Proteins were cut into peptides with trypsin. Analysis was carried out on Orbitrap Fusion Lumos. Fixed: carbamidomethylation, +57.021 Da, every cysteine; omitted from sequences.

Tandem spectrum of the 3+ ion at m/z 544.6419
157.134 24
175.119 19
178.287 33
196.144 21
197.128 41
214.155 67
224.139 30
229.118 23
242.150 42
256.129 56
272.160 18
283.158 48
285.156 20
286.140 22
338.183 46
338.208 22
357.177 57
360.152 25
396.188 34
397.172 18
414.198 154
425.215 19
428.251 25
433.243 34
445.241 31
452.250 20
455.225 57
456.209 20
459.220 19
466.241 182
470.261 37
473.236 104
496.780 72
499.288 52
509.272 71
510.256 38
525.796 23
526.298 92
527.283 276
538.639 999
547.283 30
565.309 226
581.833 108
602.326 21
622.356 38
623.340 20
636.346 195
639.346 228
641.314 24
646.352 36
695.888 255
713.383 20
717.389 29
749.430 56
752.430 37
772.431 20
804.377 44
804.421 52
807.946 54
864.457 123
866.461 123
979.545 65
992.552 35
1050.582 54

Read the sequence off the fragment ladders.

With m/z 544.6419 and charge 3+, the precursor has a neutral mass of 1630.904 Da.

y ladder (C-terminus first), start = water + proton (19.018):
y1 175.119: +156.101 = R
y2 338.183: +163.064 = Y
y3 466.241: +128.058 = Q
y4 565.309: +99.068 = V
y5 636.346: +71.037 = A
y6 749.430: +113.084 = L/I
y7 864.457: +115.027 = D
y8 992.552: +128.095 = K
Last y -> MH+ (whole peptide): 639.36 = unidentified residues

b ladder, read from the N-terminal end, beginning with a proton (1.007):
b2 242.150: +241.143 = a mass that would fit L/I + Q
b4 470.261: +228.111 = a mass that would fit D + L/I, or E + V, or M + P
b5 527.283: +57.022 = G

Joining the ladders at b 527.283 and y 992.552: 113.08 = L/I

That gives [241.143][228.111]GLKDLAVQYR; these steps do not settle the rest. Read L as L or I.

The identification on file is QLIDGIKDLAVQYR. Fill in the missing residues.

- QL: calculated 241.143, observed 241.143
- ID: calculated 228.111, observed 228.111
Peptide mass: 1630.904 Da (calculated).

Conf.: 0.99
Assigned peaks: 538.64 is parent-H2O³⁺, 527.28 is b5, 695.89 is y12²⁺, 639.35 is y11²⁺, 565.31 is y4, 636.35 is y5, 466.24 is y3, 866.46 is b8-NH3, 864.46 is y7, 581.83 is y10²⁺, 496.78 is y8²⁺, 509.27 is b5-H2O, 214.16 is a2, 979.55 is b9-NH3, 749.43 is y6, 1050.58 is b10-NH3, 499.29 is a5, 283.16 is y4²⁺, 338.18 is y2, 242.15 is b2, 622.36 is b6-H2O, 510.26 is b5-NH3, 752.43 is y13²⁺, 470.26 is b4, 992.55 is y8, 433.24 is b8-H2O²⁺, 224.14 is b2-H2O, 428.25 is KDLA internal, 525.80 is b10-NH3²⁺, 229.12 is ID internal, 286.14 is IDG internal, 338.21 is b3-NH3, 452.25 is b4-H2O, 623.34 is b6-NH3, 175.12 is y1